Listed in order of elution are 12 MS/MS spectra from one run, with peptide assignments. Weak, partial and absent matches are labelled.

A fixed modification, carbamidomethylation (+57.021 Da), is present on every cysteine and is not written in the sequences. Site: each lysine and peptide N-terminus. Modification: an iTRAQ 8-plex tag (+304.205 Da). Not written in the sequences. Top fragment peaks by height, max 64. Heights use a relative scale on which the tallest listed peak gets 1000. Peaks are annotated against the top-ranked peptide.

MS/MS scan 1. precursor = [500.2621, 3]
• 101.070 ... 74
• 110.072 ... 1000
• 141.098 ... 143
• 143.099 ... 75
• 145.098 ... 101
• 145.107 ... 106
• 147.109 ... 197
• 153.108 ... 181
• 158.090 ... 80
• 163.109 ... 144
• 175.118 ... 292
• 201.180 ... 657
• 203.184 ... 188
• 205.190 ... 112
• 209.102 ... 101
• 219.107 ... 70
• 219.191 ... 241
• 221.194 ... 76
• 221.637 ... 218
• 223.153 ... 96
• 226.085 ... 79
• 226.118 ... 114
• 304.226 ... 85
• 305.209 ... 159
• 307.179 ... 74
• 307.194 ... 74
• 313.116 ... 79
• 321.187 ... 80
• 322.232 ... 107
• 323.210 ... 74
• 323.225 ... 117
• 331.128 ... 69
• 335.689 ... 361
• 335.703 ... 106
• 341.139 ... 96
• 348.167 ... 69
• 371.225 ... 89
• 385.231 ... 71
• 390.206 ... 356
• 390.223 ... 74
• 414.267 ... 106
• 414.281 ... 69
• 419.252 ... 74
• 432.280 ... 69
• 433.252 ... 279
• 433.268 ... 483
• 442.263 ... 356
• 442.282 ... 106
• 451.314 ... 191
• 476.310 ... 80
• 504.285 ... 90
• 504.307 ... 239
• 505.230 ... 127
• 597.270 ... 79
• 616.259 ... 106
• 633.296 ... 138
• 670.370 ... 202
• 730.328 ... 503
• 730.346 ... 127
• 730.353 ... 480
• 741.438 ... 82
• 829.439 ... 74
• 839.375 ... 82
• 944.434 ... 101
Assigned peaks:
m/z 101.070: Imm-Q
m/z 110.072: Imm-H
m/z 158.090: y1-NH3
m/z 175.118: y1
m/z 221.637: b1 2+
m/z 305.209: cleaved tag
m/z 335.689: b3 2+
m/z 385.231: b4 2+
m/z 390.206: y3
m/z 414.281: a1
m/z 442.263: b1
m/z 505.230: y4
m/z 616.259: y5-NH3
m/z 633.296: y5
m/z 670.370: b3
m/z 730.346: y6
m/z 944.434: y8
Peptide matches: {"HLDVPQDSQR": 0.99}
Calculated monoisotopic mass: 1497.7843 Da
Bond coverage: 8 of 9
Protein's organism: Rattus norvegicus

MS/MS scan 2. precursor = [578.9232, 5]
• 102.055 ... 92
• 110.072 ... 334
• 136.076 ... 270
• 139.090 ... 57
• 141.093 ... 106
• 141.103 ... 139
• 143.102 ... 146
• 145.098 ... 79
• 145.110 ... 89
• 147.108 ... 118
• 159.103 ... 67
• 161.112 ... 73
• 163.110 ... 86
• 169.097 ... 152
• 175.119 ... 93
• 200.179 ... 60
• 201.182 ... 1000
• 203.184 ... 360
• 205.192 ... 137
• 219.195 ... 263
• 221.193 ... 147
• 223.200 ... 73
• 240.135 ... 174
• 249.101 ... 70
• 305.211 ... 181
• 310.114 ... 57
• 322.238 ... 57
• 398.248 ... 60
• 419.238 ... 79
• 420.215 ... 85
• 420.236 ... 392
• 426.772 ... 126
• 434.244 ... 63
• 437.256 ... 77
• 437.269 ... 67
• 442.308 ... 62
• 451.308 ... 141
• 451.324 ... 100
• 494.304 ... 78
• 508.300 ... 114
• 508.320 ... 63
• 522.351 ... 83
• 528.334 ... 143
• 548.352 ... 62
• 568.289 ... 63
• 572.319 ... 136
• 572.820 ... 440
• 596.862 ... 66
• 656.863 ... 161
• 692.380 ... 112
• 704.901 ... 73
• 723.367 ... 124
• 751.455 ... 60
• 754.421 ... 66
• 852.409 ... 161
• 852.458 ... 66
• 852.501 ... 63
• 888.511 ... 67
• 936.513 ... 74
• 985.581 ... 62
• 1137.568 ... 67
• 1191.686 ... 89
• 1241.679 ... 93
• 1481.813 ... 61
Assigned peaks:
m/z 102.055: Imm-E
m/z 110.072: Imm-H
m/z 136.076: Imm-Y
m/z 305.211: cleaved tag
m/z 310.114: internal HGD
m/z 398.248: y5 3+
m/z 420.236: b1
m/z 426.772: b2 2+
m/z 442.308: y2 2+
m/z 451.324: y1
m/z 508.300: b3 2+
m/z 528.334: y4 2+
m/z 572.820: b4 2+
m/z 596.862: y5 2+
m/z 656.863: b6 2+
m/z 692.380: b7 2+
m/z 704.901: y7 2+
m/z 754.421: y8 2+
m/z 1241.679: b5
Peptide matches: {"DKYEPAAVSEHGDKK": 0.99}
Calculated monoisotopic mass: 2889.6271 Da
Bond coverage: 12 of 14
Protein's organism: Rattus norvegicus

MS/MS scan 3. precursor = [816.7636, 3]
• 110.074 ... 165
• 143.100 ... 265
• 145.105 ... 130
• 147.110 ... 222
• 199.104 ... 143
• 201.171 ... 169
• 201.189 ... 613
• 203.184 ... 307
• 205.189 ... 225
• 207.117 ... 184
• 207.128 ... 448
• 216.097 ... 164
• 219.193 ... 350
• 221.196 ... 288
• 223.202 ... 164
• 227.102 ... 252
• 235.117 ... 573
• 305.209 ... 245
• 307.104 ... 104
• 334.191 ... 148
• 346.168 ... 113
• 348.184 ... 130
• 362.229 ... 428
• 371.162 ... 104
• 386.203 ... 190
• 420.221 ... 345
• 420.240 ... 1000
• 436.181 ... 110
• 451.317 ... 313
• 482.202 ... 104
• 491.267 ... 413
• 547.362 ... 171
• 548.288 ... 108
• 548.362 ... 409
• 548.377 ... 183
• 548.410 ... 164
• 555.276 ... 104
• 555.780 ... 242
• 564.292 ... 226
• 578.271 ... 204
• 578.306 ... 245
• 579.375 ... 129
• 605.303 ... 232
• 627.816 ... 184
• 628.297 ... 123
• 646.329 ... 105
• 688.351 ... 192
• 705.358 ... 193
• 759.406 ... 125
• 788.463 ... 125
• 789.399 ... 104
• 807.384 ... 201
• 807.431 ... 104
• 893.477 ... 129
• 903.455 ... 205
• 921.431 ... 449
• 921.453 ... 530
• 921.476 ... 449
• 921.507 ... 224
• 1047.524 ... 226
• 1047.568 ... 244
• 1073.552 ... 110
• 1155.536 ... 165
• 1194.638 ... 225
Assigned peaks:
m/z 110.074: Imm-H
m/z 216.097: internal GGT
m/z 305.209: cleaved tag
m/z 362.229: b1
m/z 451.317: y1
m/z 491.267: b2
m/z 548.288: b3
m/z 548.377: y2
m/z 578.306: internal PHVFP
m/z 627.816: b10 2+
m/z 688.351: b5-H2O
m/z 789.399: b6-H2O
m/z 807.431: b6
m/z 903.455: b7-H2O
m/z 921.453: b7
m/z 1047.568: y7
m/z 1194.638: y8
Peptide matches: {"GEGGTTNPHVFPEGSEPK": 0.99}
Calculated monoisotopic mass: 2447.2542 Da
Bond coverage: 9 of 17

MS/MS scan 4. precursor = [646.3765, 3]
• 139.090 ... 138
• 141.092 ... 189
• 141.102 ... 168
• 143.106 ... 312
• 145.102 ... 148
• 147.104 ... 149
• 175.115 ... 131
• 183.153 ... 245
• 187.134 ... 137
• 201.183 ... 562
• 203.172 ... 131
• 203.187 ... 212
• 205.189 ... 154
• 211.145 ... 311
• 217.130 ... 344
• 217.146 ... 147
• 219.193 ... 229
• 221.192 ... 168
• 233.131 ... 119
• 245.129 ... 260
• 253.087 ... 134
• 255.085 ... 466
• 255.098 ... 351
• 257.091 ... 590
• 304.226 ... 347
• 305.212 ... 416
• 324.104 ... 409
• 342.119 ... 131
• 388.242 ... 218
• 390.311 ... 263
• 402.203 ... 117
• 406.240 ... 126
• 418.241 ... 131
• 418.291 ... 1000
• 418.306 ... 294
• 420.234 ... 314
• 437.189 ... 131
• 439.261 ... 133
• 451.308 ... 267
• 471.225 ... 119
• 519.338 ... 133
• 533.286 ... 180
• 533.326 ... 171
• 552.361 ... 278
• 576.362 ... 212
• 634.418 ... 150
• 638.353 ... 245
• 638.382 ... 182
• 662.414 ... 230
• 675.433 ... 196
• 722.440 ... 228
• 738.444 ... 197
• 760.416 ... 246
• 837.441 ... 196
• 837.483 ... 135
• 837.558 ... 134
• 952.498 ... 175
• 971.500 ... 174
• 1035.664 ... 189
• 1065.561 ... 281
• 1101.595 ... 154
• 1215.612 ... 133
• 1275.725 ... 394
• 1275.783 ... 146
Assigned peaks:
m/z 175.115: y1
m/z 305.212: cleaved tag
m/z 418.291: b1
m/z 533.286: y6 2+
m/z 634.418: a3
m/z 638.353: y8 2+
m/z 662.414: b3
m/z 722.440: y3
m/z 760.416: y10 2+
m/z 837.483: y4
m/z 952.498: y5
m/z 1065.561: y6
m/z 1275.725: y8
Peptide matches: {"LPFPIIDDKDR": 0.99}
Calculated monoisotopic mass: 1936.1243 Da
Bond coverage: 7 of 10
Protein's organism: Rattus norvegicus

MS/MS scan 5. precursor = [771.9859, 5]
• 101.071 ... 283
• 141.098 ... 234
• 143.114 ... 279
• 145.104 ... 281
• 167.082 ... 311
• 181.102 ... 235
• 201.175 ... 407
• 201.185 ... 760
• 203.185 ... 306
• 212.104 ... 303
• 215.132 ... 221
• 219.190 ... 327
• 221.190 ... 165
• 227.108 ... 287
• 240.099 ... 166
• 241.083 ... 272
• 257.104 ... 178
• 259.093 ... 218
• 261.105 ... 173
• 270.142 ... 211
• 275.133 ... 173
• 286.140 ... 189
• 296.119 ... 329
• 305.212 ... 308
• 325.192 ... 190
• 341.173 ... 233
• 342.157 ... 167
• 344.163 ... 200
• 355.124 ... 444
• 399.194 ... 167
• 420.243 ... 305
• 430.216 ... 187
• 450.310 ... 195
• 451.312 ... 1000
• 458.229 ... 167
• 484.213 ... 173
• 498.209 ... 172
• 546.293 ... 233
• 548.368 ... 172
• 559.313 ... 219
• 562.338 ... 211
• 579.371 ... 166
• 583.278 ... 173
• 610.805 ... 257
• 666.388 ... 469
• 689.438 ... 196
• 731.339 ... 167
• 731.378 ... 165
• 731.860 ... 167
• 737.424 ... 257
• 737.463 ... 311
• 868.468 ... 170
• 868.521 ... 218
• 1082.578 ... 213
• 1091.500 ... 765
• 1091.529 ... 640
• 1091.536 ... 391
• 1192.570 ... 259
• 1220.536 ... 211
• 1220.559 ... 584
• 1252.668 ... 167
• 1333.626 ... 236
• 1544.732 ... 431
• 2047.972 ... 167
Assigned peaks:
m/z 101.071: Imm-Q
m/z 270.142: internal PTA
m/z 286.140: internal GLD
m/z 305.212: cleaved tag
m/z 325.192: y3-NH3 2+
m/z 420.243: b1
m/z 451.312: y1
m/z 559.313: b2-NH3
m/z 562.338: y2-NH3
m/z 579.371: y2
m/z 868.468: y5
m/z 1082.578: y7
m/z 1091.529: b7
m/z 1192.570: a8
m/z 1220.559: b8
m/z 1252.668: y9
m/z 1333.626: b9
m/z 1544.732: b11-H2O
m/z 2047.972: b15
Peptide matches: {"DRPSESDELQTIQEDPTAASEGLDVMASQK": 0.90}
Calculated monoisotopic mass: 3854.8941 Da
Bond coverage: 10 of 29
Protein's organism: Rattus norvegicus

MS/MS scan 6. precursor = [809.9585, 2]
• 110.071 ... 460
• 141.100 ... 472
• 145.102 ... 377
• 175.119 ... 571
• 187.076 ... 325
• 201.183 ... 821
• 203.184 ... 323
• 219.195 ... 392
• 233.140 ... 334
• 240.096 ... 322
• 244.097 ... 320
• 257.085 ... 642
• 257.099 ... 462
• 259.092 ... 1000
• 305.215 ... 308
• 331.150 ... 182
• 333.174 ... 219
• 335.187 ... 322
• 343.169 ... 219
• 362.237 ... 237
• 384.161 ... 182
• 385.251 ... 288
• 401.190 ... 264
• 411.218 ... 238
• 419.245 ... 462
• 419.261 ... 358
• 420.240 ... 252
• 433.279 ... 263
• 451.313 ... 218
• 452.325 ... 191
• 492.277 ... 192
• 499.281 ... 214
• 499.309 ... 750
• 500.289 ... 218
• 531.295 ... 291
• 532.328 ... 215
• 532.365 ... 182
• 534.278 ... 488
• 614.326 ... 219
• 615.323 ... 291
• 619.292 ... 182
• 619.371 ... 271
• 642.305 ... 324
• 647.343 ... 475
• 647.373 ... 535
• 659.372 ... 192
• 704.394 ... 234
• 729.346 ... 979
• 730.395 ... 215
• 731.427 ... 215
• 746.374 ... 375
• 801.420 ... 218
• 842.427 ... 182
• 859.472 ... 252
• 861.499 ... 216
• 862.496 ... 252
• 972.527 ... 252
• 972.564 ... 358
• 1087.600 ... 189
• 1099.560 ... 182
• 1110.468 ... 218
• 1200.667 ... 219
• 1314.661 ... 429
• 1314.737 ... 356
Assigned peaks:
m/z 175.119: y1
m/z 305.215: cleaved tag
m/z 419.261: b1
m/z 531.295: y4
m/z 619.371: a3
m/z 647.373: b3
m/z 746.374: y6
m/z 859.472: y7
m/z 972.564: y8
m/z 1087.600: y9
m/z 1200.667: y10
Peptide matches: {"NLDLLSQLNER": 0.99}
Calculated monoisotopic mass: 1617.8993 Da
Bond coverage: 7 of 10
Protein's organism: Rattus norvegicus

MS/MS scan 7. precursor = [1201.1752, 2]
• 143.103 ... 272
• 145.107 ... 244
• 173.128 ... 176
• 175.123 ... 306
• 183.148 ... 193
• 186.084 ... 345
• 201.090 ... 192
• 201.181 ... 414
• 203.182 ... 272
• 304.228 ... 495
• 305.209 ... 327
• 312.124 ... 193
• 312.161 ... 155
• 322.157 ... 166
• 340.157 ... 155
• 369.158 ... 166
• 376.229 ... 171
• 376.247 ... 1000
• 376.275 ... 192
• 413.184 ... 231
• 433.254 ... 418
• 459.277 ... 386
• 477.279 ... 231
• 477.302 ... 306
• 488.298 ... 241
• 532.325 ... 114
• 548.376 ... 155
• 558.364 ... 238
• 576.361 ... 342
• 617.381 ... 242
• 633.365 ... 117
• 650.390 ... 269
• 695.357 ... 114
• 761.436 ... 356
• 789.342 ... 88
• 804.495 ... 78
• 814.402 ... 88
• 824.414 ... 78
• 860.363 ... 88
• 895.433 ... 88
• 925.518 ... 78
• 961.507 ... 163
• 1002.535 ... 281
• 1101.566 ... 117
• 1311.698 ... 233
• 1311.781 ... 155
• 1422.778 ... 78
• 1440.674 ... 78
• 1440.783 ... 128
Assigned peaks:
m/z 305.209: cleaved tag
m/z 376.247: b1
m/z 459.277: b2-H2O
m/z 477.302: b2
m/z 548.376: a3
m/z 558.364: b3-H2O
m/z 576.361: b3
m/z 761.436: b5
m/z 961.507: b7
m/z 1002.535: y9
m/z 1101.566: y10
m/z 1311.698: y12
m/z 1422.778: y13-H2O
m/z 1440.783: y13
Peptide matches: {"ATVGQAEEPIVGQAEETVLR": 0.90}
Calculated monoisotopic mass: 2400.2803 Da
Bond coverage: 8 of 19
Protein's organism: Rattus norvegicus

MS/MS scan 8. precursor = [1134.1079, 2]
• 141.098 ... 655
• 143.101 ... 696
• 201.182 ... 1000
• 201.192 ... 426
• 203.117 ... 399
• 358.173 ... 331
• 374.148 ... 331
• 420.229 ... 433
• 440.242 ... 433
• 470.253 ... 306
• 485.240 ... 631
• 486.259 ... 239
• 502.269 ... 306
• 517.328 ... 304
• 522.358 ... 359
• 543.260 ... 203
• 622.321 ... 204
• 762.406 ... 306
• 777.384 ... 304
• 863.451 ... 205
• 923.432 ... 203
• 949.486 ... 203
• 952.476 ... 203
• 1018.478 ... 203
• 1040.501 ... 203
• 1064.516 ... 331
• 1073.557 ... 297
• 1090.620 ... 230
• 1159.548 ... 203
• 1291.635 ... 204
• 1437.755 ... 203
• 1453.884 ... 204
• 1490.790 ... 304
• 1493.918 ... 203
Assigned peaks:
m/z 762.406: y6
m/z 863.451: y7
m/z 1064.516: b7
m/z 1073.557: y9-NH3
m/z 1291.635: b9
m/z 1490.790: y13
Peptide matches: {"NQDDSSLLNLTPYPMVR": 0.90}
Calculated monoisotopic mass: 2266.1570 Da
Bond coverage: 5 of 16
Protein's organism: Rattus norvegicus

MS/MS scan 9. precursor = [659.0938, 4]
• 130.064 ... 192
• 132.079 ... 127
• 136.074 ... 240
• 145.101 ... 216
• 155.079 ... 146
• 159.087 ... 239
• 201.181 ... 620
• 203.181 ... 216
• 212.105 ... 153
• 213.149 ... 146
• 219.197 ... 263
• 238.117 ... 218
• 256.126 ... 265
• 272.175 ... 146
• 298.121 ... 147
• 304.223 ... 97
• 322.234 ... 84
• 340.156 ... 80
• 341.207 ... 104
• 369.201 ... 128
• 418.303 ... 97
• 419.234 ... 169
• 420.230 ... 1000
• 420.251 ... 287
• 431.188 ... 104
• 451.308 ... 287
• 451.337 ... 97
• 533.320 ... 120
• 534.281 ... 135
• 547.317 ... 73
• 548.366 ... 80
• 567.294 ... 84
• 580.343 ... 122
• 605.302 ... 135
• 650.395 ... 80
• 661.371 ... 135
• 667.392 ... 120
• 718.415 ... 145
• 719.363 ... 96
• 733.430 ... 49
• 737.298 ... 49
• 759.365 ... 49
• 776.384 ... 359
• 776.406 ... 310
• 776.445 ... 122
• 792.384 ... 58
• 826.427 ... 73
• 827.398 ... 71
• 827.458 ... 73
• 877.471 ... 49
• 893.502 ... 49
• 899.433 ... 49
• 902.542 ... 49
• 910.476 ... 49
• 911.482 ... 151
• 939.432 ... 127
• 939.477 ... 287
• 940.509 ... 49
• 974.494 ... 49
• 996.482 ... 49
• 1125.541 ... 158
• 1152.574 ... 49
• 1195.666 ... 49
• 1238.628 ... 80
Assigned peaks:
m/z 136.074: Imm-Y
m/z 533.320: b2
m/z 661.371: b3
m/z 667.392: y3
m/z 776.406: b4
m/z 939.477: b5
m/z 940.509: y5
m/z 1125.541: b6
m/z 1238.628: b7
Peptide matches: {"DIQDYWISLPGTLCSEK": 0.99}
Calculated monoisotopic mass: 2632.3668 Da
Bond coverage: 8 of 16
Protein's organism: Rattus norvegicus

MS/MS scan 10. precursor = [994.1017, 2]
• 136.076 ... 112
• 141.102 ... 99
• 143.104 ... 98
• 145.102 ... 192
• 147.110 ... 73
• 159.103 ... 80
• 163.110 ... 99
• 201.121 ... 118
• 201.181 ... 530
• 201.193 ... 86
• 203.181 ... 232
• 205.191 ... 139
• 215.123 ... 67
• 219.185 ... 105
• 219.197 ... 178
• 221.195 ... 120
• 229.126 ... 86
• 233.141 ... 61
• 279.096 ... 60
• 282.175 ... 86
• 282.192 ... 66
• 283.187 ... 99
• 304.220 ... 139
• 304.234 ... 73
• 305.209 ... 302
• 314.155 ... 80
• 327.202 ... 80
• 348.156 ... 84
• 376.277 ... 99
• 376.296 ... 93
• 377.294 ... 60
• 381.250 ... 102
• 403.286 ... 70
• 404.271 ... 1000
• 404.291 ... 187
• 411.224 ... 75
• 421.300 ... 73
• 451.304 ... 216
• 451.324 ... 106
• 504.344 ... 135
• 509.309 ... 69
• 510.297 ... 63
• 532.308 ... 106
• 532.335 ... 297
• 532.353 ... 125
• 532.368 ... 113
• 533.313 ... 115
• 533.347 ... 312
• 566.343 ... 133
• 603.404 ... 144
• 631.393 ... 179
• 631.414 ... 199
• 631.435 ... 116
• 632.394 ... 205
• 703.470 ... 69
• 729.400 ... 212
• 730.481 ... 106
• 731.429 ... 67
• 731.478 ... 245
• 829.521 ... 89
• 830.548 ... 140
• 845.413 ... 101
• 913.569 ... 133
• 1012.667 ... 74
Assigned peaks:
m/z 136.076: Imm-Y
m/z 305.209: cleaved tag
m/z 451.324: y1
m/z 532.353: b2
m/z 566.343: y2
m/z 631.414: b3
m/z 729.400: y3
Peptide matches: {"RAVSQIVTVYDK": 0.60, "VQVVVTVLDYDK with an M+1 precursor": 0.10}

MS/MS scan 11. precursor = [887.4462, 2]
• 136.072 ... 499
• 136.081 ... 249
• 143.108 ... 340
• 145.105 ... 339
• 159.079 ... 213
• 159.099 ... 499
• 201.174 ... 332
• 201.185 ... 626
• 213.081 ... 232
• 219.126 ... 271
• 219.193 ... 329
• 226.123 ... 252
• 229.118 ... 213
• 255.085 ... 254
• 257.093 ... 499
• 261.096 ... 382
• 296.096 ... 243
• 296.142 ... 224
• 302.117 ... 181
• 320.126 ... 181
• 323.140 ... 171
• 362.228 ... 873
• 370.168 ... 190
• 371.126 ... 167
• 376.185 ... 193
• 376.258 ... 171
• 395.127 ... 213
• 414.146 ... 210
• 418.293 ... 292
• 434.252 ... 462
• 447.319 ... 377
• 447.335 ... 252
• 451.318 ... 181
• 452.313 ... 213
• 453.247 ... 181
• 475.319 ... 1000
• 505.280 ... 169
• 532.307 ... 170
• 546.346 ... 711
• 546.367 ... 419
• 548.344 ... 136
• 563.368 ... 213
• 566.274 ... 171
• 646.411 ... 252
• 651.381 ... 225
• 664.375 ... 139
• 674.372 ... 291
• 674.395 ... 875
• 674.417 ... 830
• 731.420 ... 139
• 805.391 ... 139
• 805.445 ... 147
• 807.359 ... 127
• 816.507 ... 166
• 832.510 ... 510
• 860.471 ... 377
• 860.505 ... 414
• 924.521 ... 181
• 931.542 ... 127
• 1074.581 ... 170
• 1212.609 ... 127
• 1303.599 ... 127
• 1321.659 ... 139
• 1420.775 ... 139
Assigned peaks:
m/z 362.228: b1
m/z 447.319: a2
m/z 475.319: b2
m/z 546.346: b3
m/z 674.417: b4
m/z 860.505: b5
m/z 1074.581: b7
m/z 1321.659: b9
Peptide matches: {"GLAQWVDSCYASL": 0.99}
Calculated monoisotopic mass: 1772.8710 Da
Bond coverage: 7 of 12
Protein's organism: Rattus norvegicus

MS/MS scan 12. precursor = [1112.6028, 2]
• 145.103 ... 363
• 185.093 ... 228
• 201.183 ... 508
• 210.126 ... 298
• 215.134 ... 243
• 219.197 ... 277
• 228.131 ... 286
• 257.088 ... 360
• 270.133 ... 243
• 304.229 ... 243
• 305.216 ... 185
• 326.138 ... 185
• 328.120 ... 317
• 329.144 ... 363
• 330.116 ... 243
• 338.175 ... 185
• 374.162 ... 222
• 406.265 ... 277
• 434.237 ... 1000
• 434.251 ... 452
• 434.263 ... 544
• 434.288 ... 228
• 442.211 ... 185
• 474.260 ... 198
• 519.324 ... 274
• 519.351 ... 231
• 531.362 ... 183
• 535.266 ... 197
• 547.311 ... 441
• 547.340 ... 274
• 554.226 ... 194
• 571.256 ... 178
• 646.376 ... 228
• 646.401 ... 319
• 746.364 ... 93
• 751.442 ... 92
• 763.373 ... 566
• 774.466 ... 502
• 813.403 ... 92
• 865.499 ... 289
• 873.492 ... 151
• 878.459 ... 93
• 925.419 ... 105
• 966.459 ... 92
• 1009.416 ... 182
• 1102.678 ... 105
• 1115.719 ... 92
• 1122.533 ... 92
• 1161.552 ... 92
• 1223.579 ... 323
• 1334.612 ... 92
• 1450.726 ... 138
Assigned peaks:
m/z 406.265: a1
m/z 434.251: b1
m/z 519.351: a2
m/z 547.340: b2
m/z 646.401: b3
m/z 746.364: y6-NH3
m/z 763.373: y6
m/z 774.466: b4
m/z 1122.533: y9
m/z 1223.579: y10
m/z 1334.612: y11-NH3
m/z 1450.726: y12
Peptide matches: {"ELVQVQTLMDNMTLER": 0.90}
Calculated monoisotopic mass: 2223.1546 Da
Bond coverage: 7 of 15
Protein's organism: Rattus norvegicus

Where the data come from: The sample was sourced from Rattus norvegicus. The study looks for brain proteins altered in sepsis-associated encephalopathy in a rat model. Rats got cecal ligation and puncture (CLP) or sham surgery, whole brains were taken 24 h later, and pooled brain lysates from both groups were compared by isobaric-labelled quantitative proteomics. Recorded for this sample: strain: Sprague-Dawley; material: whole brain tissue; time: 24 h after surgery; mixed groups: cecal ligation and puncture sepsis and sham surgery. Proteins were digested with trypsin. Data were collected on TripleTOF 5600.